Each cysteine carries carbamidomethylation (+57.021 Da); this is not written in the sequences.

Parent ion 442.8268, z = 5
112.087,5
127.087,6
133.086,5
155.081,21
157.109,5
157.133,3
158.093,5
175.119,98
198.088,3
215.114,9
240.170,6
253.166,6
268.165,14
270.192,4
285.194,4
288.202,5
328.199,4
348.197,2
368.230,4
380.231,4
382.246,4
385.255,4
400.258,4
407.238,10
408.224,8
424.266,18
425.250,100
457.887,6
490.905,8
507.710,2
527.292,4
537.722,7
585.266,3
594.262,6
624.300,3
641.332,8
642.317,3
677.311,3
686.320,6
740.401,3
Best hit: LRQENVVALLGYCVDGPLR plus a calcium ion in place of two protons (+37.947 Da), site not determined
P(correct): 0.90
Next best: none close
Observed mass: 2209.098 Da
Explained peaks:
112.087  R-NH3 immonium
127.087  b2-NH3²⁺
155.081  internal-GP
157.109  y1-H2O
158.093  y1-NH3
175.119  y1
253.166  b2-NH3
268.165  internal-GPL
270.192  b2
288.202  y2
368.230  y3-NH3
385.255  y3
424.266  y4-H2O
425.250  y4-NH3
527.292  b4
537.722  y9²⁺
594.262  y10²⁺
624.300  b5-NH3
641.332  b5
677.311  y12-H2O²⁺
686.320  y12²⁺
740.401  b6

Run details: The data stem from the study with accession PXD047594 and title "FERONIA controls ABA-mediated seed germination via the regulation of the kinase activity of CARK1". Species: Arabidopsis thaliana. The sample: material: immunoprecipitated protein; extract: immunoprecipitation, tryptic digest. Digestion of the proteins employed trypsin. Mass spectrometer Q Exactive HF, fragmentation HCD.